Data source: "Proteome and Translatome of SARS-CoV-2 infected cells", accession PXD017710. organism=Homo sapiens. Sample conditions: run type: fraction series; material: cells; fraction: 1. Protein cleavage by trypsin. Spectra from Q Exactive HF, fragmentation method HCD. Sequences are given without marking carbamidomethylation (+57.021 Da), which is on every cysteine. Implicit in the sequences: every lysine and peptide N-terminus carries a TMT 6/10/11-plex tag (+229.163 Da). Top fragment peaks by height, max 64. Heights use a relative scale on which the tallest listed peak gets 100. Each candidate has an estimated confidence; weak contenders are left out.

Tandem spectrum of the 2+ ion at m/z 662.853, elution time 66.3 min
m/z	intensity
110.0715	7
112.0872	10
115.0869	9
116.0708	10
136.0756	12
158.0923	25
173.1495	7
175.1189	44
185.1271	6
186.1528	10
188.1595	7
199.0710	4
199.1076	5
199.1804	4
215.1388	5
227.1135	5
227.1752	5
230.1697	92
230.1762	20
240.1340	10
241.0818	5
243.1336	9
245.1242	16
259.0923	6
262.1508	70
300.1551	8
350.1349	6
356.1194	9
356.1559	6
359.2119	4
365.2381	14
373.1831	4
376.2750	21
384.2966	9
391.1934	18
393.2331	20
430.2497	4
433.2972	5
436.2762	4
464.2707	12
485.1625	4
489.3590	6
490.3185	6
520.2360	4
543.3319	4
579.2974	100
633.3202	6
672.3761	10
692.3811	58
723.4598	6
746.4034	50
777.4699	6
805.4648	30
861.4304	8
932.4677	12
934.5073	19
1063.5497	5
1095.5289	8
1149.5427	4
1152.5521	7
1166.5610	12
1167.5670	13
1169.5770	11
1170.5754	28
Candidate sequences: {"YADLLEESR": 0.99}
Chemical formula: C55[13C]4H94N13[15N]O20
Theoretical neutral mass: 1323.6873 Da
Intensity explained: 71%
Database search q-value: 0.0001
Protein match: Gamma-taxilin (TXLNG, Q9NUQ3)
Location: 163-171
Measured neutral mass: 1323.691 Da
Order not shown by the fragments: none
Marked peaks:
112.0872: immonium R-NH3
136.0756: immonium Y
158.0923: y1-NH3
175.1189: y1
199.1804: internal LL-CO
215.1388: internal LE-CO
227.1752: internal LL
230.1697: whole tag
241.0818: internal EE-H2O
243.1336: internal LE
245.1242: y2-NH3
259.0923: internal EE
262.1508: y2
300.1551: internal ADL
365.2381: a1
373.1831: y3-H2O
391.1934: y3
393.2331: b1
436.2762: a2
464.2707: b2
520.2360: y4
579.2974: b3
633.3202: y5
692.3811: b4
746.4034: y6
777.4699: a5
805.4648: b5
861.4304: y7
932.4677: y8
934.5073: b6
1063.5497: b7